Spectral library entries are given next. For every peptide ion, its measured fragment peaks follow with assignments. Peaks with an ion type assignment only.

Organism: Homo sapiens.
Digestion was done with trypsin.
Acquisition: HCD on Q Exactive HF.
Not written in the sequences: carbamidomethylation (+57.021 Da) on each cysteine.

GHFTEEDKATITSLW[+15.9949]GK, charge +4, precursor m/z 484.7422
120.081: I = 0.16 = immonium F
129.102: I = 0.32 = y1-H2O
130.086: I = 0.13 = y1-NH3
147.113: I = 0.21 = y1
167.093: I = 0.25 = a2
173.128: I = 0.21 = internal SL-CO
186.124: I = 0.07 = y2-H2O
195.088: I = 1.00 = b2
201.124: I = 0.07 = internal SL
204.135: I = 0.41 = y2
260.102: I = 0.16 = internal W[+15.9949]G
324.145: I = 0.07 = b3-H2O
342.156: I = 0.33 = b3
406.209: I = 0.33 = y3
425.193: I = 0.06 = b4-H2O
443.204: I = 0.10 = b4
499.223: I = 0.07 = b9-H2O++
508.227: I = 0.07 = b9++
519.294: I = 0.22 = y4
549.746: I = 0.20 = b10-H2O++
554.233: I = 0.07 = b5-H2O
558.751: I = 0.16 = b10++
572.245: I = 0.13 = b5
606.324: I = 0.50 = y5
701.287: I = 0.09 = b6
707.372: I = 0.19 = y6
816.316: I = 0.18 = b7
Chance of being right: 90%

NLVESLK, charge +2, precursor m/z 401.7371
129.102: I = 0.16 = y1-H2O
130.086: I = 0.09 = y1-NH3
147.112: I = 0.26 = y1
185.164: I = 0.09 = internal LV-CO
199.070: I = 0.02 = internal ES-H2O
200.139: I = 0.06 = a2
213.159: I = 0.06 = internal LV
217.081: I = 0.07 = internal ES
228.133: I = 0.11 = b2
242.185: I = 0.03 = y2-H2O
260.196: I = 0.18 = y2
298.138: I = 0.10 = internal VES-H2O
316.148: I = 0.21 = internal VES
327.202: I = 0.01 = b3
344.713: I = 0.02 = y6++
429.232: I = 0.10 = internal LVES
458.260: I = 0.07 = y4-H2O
476.268: I = 0.45 = y4
557.324: I = 0.07 = y5-H2O
575.336: I = 1.00 = y5
670.411: I = 0.02 = y6-H2O
688.420: I = 0.35 = y6
Chance of being right: 95%